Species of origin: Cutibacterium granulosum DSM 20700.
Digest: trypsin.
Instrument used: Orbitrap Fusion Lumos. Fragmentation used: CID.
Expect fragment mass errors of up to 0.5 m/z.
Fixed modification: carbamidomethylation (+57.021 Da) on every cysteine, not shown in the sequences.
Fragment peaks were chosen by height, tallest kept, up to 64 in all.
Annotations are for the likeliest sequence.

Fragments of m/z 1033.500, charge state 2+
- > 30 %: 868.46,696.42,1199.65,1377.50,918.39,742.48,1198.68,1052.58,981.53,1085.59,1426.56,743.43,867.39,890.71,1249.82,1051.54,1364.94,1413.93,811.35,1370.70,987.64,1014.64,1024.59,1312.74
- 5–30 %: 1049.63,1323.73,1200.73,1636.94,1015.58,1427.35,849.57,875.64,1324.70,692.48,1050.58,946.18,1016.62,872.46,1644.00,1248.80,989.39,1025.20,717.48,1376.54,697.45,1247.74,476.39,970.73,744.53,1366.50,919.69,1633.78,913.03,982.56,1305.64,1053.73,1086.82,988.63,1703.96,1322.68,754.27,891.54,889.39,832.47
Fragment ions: {"476.39": "y4", "696.42": "y6", "697.45": "y6 iso1", "754.27": "b7", "811.35": "y7", "849.57": "b8-H2O", "867.39": "b8", "868.46": "y8", "919.69": "y17++", "981.53": "y9", "982.56": "y9 iso1", "1014.64": "b9", "1024.59": "parent-H2O++", "1052.58": "y10", "1053.73": "y10 iso1", "1085.59": "b10", "1198.68": "b11", "1199.65": "y11", "1200.73": "y11 iso1", "1312.74": "y12", "1370.70": "b13", "1413.93": "y13", "1644.00": "y15", "1703.96": "b16"}
Sequences that fit:
1. DLGHTETLFALGN(deam)GYLGMR (0.90)
Observed mass: 2064.985 Da | Residues the ladder does not order: D1-L2, G3-H4, T5-E6, G14-Y15, G17-R19